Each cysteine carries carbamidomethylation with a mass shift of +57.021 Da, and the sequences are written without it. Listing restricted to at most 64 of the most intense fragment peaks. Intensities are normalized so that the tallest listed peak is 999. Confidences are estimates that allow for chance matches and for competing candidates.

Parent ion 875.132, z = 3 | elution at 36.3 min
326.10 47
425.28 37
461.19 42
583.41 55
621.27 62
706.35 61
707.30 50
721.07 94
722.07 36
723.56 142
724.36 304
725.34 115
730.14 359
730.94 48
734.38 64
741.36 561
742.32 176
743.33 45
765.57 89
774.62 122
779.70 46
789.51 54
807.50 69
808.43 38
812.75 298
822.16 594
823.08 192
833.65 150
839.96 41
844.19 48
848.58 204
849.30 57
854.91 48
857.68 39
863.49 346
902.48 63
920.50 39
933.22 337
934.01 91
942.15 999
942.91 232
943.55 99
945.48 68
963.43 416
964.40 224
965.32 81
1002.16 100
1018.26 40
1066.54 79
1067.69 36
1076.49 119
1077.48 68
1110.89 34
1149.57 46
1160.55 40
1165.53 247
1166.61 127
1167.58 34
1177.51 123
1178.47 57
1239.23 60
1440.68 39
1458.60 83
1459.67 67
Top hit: QSAVNAGIPVEVPALTLNN(deam)LCGSGLK (50%); alternatively QSAVNAGIPVEVPALTLN(deam)NLCGSGLK (40%)
From protein: Acetyl-CoA acetyltransferase (B2M23_01195, A0AAC9QRC8)
Protein positions: 69-94
What each peak is (first sequence): y18^2 = 942.15, b17-H2O^2 = 822.16, b8 = 741.36, y9 = 963.43, y14^2 = 730.14, b15^2 or b8-NH3 = 724.36, b12 = 1165.53, y9 iso1 = 964.40, b8 iso1 = 742.32, b12 iso1 = 1166.61, y11 = 1177.51, b16^2 = 774.62, y10 = 1076.49, b20^2 = 1002.16, y14-H2O^2 = 721.07, b16-H2O^2 = 765.57, y14 = 1458.60, b11 = 1066.54, y10 iso1 = 1077.48, y14 iso1 = 1459.67, y7 = 734.38, y6 = 621.27, y8 = 849.30, y11 iso1 = 1178.47, y16^2 = 844.19, y5 = 461.19, b10-NH3 = 920.50, y14-H2O = 1440.68, y8^2 = 425.28, b11 iso1 = 1067.69

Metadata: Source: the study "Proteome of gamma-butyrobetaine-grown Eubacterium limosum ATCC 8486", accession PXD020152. The specimen is from Eubacterium limosum. The sample: strain: ATCC 8486; genome: CP019962.1; material: cells; treatment: gamma-butyrobetaine as growth substrate; dose: 50 mM; medium: defined anaerobic low salt medium. The proteins were cleaved with trypsin. For these measurements the instrument was Orbitrap Fusion. Fragments were measured at unit resolution, so match them within 0.5 m/z.